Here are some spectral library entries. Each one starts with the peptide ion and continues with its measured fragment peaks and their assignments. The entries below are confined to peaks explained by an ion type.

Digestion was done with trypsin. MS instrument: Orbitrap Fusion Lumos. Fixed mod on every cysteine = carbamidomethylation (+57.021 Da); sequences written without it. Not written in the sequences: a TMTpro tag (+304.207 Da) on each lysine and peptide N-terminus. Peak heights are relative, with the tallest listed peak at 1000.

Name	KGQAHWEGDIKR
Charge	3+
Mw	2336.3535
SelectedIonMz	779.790
175.119,605 = y1
305.214,370 = cleaved tag
360.756,533 = y3(2+)
446.780,444 = y5(2+)
461.800,317 = b3(2+)
497.321,403 = b4(2+)
565.850,787 = b5(2+)
604.340,274 = y7(2+)
658.893,145 = b6(2+)
720.503,1000 = y3
737.516,440 = b1
774.117,910 = prec-NH3(3+)
800.934,316 = y11(2+)
801.433,347 = y11(2+) isotope
809.434,258 = b9(2+)
809.938,290 = b9(2+) isotope
835.535,176 = y4
892.561,585 = y5
922.593,270 = b3
1207.680,654 = y7
1316.771,159 = b6
1344.736,367 = y8
1415.770,168 = y9
1600.849,355 = y11
1617.865,395 = b9
P(correct): 0.99

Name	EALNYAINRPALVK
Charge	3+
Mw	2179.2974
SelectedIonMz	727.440
282.180,52 = int. PAL
305.214,279 = cleaved tag
406.261,96 = a1
416.284,117 = y5(2+)
434.256,571 = b1
451.319,1000 = y1
477.298,89 = a2
494.334,56 = y6(2+)
505.293,473 = b2
550.388,384 = y2
590.382,63 = a3
618.378,317 = b3
663.468,148 = y3
675.378,339 = b9(2+)
721.439,216 = prec-H2O(3+)
732.420,512 = b4
781.969,194 = y11(2+)
815.965,120 = b12(2+)
831.560,704 = y5
865.500,186 = b13(2+)
874.030,287 = y13(2+)
874.529,514 = y13(2+) isotope
895.483,221 = b5
966.518,447 = b6
1101.704,99 = y7
1193.643,107 = b8
1214.787,79 = y8
1285.829,73 = y9
1286.834,84 = y9 isotope
1562.928,139 = y11
1747.056,58 = y13
P(correct): 0.99

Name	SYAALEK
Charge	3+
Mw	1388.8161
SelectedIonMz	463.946
215.138,47 = int. LE-CO
226.163,48 = y1(2+)
243.134,26 = int. LE
281.679,71 = y2-H2O(2+)
305.213,142 = cleaved tag
392.245,210 = b1
451.319,816 = y1
527.313,76 = a2
537.298,58 = b2-H2O
555.308,492 = b2
562.350,147 = y2-H2O
580.361,682 = y2
598.351,123 = a3
626.345,1000 = b3
669.388,124 = a4
693.445,97 = y3
697.382,920 = b4
764.482,40 = y4
782.469,20 = a5
810.464,19 = b5
P(correct): 0.99

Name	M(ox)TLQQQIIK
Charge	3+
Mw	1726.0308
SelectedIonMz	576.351
257.124,168 = int. QQ
305.213,149 = cleaved tag
451.320,823 = y1
452.250,168 = b1
489.299,106 = b2-CH4SO
553.297,559 = b2
564.403,1000 = y2
602.380,129 = b3-CH4SO
638.383,112 = a3
666.380,588 = b3
677.490,289 = y3
730.440,149 = b4-CH4SO
788.520,80 = y4-NH3
794.439,392 = b4
805.546,78 = y4
858.502,44 = b5-CH4SO
922.495,71 = b5
986.557,51 = b6-CH4SO
P(correct): 0.99